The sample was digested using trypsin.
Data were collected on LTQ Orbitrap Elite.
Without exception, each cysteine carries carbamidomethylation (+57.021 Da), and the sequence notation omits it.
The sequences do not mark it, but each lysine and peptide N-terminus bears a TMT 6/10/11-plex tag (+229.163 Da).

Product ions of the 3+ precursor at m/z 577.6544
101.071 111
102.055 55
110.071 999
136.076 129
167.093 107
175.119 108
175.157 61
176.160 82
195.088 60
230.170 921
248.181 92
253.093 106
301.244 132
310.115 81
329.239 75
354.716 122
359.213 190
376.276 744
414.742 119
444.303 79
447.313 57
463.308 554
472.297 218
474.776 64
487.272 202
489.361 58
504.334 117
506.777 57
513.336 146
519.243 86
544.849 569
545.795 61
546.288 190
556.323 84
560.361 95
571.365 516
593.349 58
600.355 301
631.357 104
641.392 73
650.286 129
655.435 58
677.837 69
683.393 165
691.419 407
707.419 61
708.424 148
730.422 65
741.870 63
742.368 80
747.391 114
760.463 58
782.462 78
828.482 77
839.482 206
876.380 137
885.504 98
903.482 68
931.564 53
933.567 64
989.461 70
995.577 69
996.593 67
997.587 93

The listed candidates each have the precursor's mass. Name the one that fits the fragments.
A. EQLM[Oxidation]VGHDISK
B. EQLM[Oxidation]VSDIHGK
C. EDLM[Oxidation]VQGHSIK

Answer: A
The counts of b and y ions that match are 11 for A, 6 for B and 4 for C.

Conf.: high
Identified fragments:
376.276	y1
463.308	y2
691.419	y4
828.482	y5
414.742	y5(2+)
885.504	y6
359.213	b1
487.272	b2
600.355	b3
747.391	b4
903.482	b6
683.393	b4-64
782.462	b5-64
839.482	b6-64
556.323	prec-64(3+)
310.115	internal GHD
101.071	Imm-Q
102.055	Imm-E
110.071	Imm-H
230.170	whole tag